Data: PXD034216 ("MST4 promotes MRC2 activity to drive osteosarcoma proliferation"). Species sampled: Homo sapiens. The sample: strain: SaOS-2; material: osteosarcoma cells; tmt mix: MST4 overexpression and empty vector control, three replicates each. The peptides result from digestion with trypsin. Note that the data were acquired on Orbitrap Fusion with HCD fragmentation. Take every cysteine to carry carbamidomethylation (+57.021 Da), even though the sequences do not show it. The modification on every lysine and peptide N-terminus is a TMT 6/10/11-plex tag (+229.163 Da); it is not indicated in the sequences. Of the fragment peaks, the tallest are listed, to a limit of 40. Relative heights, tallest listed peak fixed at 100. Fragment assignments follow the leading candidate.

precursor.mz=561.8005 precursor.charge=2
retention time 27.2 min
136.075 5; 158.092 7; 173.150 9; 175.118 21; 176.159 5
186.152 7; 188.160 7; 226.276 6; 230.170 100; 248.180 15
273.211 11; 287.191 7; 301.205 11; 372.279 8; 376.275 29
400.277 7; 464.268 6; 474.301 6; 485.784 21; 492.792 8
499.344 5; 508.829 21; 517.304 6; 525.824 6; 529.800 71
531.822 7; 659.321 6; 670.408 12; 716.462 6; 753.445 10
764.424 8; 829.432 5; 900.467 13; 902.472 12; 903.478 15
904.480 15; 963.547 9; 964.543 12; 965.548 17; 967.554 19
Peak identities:
175.118,y_1 +R
287.191,b_1 +G
400.277,b_2 +I
499.344,b_3 +V
670.408,b_6 +GGG
158.092,y_1-NH3
372.279,a_2
529.800,prec-CH4SO^2
230.170,intact tag
Candidates, best first:
1. GIVGGGMM(ox)R, probability 0.50
2. GIVGGGM(ox)MR, probability 0.40
Protein's organism: Homo sapiens
Observed mass: 1121.586 Da